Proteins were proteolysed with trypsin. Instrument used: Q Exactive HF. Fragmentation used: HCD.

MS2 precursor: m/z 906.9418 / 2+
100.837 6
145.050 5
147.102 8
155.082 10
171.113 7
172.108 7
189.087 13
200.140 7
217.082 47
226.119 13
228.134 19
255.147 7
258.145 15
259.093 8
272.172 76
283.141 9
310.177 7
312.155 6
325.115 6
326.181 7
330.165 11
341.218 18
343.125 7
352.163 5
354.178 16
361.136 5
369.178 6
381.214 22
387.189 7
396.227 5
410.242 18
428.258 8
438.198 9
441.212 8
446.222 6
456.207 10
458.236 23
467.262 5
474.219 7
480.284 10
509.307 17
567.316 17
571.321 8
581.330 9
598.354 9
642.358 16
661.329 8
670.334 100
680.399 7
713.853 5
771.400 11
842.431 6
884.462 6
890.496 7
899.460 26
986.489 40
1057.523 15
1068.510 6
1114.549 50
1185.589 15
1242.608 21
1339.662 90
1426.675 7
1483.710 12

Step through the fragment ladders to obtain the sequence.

Neutral mass 1811.869 Da (precursor m/z 906.9418, 2+).

y series, read from the C-terminus, starting from water plus a proton (19.018):
y2 272.172: +253.154 = a mass that would fit P + R
y? 458.236: +186.064 = a mass that would fit W, or A + D, or E + G
y? 571.321: +113.085 = L/I
y? 642.358: +71.037 = A
y? 771.400: +129.042 = E
y? 842.431: +71.031 = A
y? 899.460: +57.029 = G
y? 986.489: +87.029 = S
y? 1057.523: +71.034 = A
y? 1114.549: +57.026 = G
y? 1185.589: +71.040 = A
y? 1242.608: +57.019 = G
y? 1339.662: +97.054 = P
y? 1483.710: +144.048 = a mass that would fit G + S
MH+ minus the last y ion: 329.17 = unidentified residues

The b series is read from the N-terminus and starts from a proton (1.007):
b2 217.082: +216.075 = a mass that would fit D + T, or E + S
b3 330.165: +113.083 = L/I
b4 387.189: +57.024 = G
b5 474.219: +87.030 = S

Result: [216.075 Da]LGSPGAGASGAEAL[186.064 Da][253.154 Da], incomplete where a mass is shown. I and L are not distinguished.

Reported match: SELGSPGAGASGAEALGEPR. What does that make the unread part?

SE accounts for the 216.075 gap (calc. 216.075).
GE accounts for the 186.064 gap (calc. 186.064).
PR accounts for the 253.154 gap (calc. 253.154).
Peptide mass: 1811.865 Da (calculated).

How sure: confident, 99%
Annotated peaks: internal PG 155.082 | internal LG 171.113 | a2 189.087 | b2 217.082 | internal PGA 226.119 | y2-17 255.147 | internal LGS 258.145 | y2 272.172 | internal PGAG 283.141 | b3-18 312.155 | b3 330.165 | internal PGAGA 354.178 | b4-18 369.178 | b4 387.189 | y4-17 441.212 | a5 446.222 | b5-18 456.207 | y4 458.236 | b5 474.219 | y5 571.321 | y6 642.358 | y15-18(2+) 661.329 | y15(2+) 670.334 | y16(2+) 713.853 | y7 771.400 | y8 842.431 | y9 899.460 | y10 986.489 | y11 1057.523 | y12 1114.549 | y13 1185.589 | y14 1242.608 | y15 1339.662 | y17 1483.710